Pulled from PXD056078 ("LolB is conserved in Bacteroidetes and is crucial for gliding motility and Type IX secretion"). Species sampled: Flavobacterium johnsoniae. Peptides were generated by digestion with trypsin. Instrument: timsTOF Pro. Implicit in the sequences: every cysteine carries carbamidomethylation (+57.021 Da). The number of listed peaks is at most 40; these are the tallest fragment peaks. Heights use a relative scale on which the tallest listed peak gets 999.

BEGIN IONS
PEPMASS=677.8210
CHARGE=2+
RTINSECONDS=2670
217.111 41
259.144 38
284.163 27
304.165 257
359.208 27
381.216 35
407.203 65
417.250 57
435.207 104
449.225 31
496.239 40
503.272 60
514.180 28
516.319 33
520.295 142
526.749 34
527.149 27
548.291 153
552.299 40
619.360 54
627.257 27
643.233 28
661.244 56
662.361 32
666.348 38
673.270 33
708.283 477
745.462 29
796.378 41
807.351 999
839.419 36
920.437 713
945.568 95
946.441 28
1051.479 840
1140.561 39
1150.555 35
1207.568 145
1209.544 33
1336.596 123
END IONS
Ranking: {"FGVMLVN[Ammonia-loss]DDSFK": "75%"}
Observed mass: 1353.627 Da
Ions assigned: y(3) 381.22, y(4) 496.24, y(6) 708.28, y(7) 807.35, y(8) 920.44, y(9) 1051.48, y(10) 1150.56, y(11) 1207.57, b(3) 304.17, b(4) 435.21, b(5) 548.29, a(5) 520.30